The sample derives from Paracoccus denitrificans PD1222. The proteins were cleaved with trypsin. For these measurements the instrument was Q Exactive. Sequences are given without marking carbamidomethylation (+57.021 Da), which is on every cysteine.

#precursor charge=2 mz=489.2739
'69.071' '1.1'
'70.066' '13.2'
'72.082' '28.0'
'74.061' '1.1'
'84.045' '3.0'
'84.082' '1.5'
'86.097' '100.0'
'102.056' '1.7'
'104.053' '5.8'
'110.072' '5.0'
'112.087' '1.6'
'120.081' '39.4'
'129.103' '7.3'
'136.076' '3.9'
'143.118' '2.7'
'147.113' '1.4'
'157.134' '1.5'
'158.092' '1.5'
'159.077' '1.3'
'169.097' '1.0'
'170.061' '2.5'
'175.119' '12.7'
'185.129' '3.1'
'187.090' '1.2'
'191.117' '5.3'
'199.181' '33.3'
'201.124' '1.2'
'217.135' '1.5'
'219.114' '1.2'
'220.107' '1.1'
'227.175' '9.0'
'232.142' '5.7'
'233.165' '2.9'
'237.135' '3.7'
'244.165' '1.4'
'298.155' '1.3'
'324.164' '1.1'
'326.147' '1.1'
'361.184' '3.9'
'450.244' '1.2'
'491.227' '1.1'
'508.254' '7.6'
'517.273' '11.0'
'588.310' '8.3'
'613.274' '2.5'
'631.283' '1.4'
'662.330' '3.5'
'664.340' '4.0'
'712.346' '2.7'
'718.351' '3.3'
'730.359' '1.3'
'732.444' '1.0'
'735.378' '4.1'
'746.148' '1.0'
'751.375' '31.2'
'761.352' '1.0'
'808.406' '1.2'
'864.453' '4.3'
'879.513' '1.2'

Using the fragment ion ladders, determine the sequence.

A precursor at m/z 489.2739 with charge 2+ means a neutral mass of 976.533 Da.

y series, read from the C-terminus, beginning at water plus a proton (19.018):
y1 175.119: +156.101 = R
y2 232.142: +57.023 = G
y3 361.184: +129.042 = E
y4 508.254: +147.070 = F
y ion 664.340: +156.086 = a gap that fits R, or G + V (order open)
y ion 751.375: +87.035 = S
y ion 864.453: +113.078 = L/I
The whole peptide (MH+) lies 113.09 above the last y ion, matching L/I

Putting the steps together: LLS<156.086>FEGR. This is not a full sequence. L is written for L/I.

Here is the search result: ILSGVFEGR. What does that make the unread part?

156.086: GV, 156.090 by calculation
Whole peptide: calculated 976.534 Da, measured 976.533.

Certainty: 0.99
Labelled peaks: 86.097 -> Imm-L/I, 120.081 -> Imm-F, 199.181 -> a2, 751.375 -> y7, 72.082 -> Imm-V, 175.119 -> y1, 227.175 -> b2, 508.254 -> y4, 232.142 -> y2, 864.453 -> y8, 664.340 -> y6, 361.184 -> y3, 84.045 -> Imm-E-18, 102.056 -> Imm-E, 112.087 -> Imm-R-17, 158.092 -> y1-17, 201.124 -> internal LS, 491.227 -> y4-17, 324.164 -> y6-17(2+)